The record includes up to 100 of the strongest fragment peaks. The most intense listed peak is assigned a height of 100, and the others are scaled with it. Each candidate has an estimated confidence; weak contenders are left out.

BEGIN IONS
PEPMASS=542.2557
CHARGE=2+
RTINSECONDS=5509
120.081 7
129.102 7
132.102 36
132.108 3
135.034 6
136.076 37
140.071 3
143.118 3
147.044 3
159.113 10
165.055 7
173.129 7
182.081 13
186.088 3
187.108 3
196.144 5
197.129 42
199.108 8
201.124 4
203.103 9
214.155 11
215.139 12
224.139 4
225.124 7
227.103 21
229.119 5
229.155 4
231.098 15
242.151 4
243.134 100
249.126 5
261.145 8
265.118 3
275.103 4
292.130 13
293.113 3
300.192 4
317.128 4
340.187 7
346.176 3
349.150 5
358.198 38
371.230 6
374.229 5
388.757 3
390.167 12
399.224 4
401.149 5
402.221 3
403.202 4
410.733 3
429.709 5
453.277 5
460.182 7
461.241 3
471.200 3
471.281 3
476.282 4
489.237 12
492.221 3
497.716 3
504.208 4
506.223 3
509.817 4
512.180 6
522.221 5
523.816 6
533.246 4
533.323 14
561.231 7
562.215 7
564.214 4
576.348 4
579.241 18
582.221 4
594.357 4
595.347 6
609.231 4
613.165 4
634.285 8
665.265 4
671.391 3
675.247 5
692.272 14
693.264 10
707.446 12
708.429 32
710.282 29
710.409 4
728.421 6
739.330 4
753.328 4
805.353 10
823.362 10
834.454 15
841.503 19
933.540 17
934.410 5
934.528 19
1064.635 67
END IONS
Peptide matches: {"TEYQGMIEI": "99%"}
Modifications: none; Precursor error: +1.3 ppm; Intensity explained: 33%; Bond coverage: 6 of 8; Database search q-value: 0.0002; Protein's organism: Homo sapiens; Observed mass: 1082.497 Da; Residues whose order the peaks leave open: T1-E2, Y3-Q4
What each peak is:
132.10  y1
136.08  immonium Y
203.10  a2
231.10  b2
243.13  y2-H2O
261.15  y2
317.13  int. QGM
349.15  int. YQG
374.23  y3
504.21  b4-H2O
522.22  b4
533.25  precursor-H2O++
561.23  b5-H2O
562.22  b5-NH3
579.24  b5
692.27  b6-H2O
710.28  b6
805.35  b7-H2O
823.36  b7

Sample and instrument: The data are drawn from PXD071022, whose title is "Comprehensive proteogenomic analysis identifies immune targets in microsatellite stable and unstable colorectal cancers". In terms of species, the sample is from Homo sapiens. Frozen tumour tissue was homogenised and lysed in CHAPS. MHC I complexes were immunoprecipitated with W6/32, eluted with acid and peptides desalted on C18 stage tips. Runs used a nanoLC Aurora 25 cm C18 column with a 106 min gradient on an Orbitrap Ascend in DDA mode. A protease was not used on the sample before the peptides were measured. MS used: Orbitrap Ascend.